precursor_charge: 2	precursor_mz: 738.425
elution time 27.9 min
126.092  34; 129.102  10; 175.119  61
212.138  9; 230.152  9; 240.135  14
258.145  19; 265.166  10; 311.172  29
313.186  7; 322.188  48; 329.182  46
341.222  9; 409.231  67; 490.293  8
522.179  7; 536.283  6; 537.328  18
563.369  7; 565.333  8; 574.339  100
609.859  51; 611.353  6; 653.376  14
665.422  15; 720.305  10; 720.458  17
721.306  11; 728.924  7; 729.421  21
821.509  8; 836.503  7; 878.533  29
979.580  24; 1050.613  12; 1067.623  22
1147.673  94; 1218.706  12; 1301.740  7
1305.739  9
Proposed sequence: [+42.0106]-KSAPATGGVKKPHR
Estimated confidence: high, 85%
Also possible: K[+42.0106]SAPATGGVKKPHR - very low, 5%
Positional isomers that this scan does not fully resolve.
PTMs: acetylation on the N-terminus
Molecular formula: C64H110N22O18
Calculated monoisotopic mass: 1474.8368 Da
Bond coverage: 11 of 13
Precursor neutral mass: 1474.835 Da
Stretches of unproven order: G8-V9, P12-H13
Labelled peaks (best match):
- 175.12: y1
- 230.15: a2
- 240.14: b2-H2O
- 258.15: b2
- 311.17: b3-H2O
- 329.18: b3
- 409.23: y3
- 490.29: y9 2+
- 537.33: y4
- 565.33: y11-H2O 2+
- 574.34: y11 2+
- 609.86: y12 2+
- 653.38: y13 2+
- 665.42: y5
- 729.42: prec-H2O 2+
- 821.51: y7
- 878.53: y8
- 979.58: y9
- 1050.61: y10
- 1067.62: b11
- 1147.67: y11
- 1218.71: y12
- 1301.74: b13
- 1305.74: y13

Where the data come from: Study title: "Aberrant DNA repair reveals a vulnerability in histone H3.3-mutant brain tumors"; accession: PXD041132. This one is from Homo sapiens. Conditions of this sample: strain: U2OS; material: cells (histone gel bands from total extract). Proteins were cut into peptides with trypsin. Spectra were recorded on Q Exactive HF using HCD fragmentation.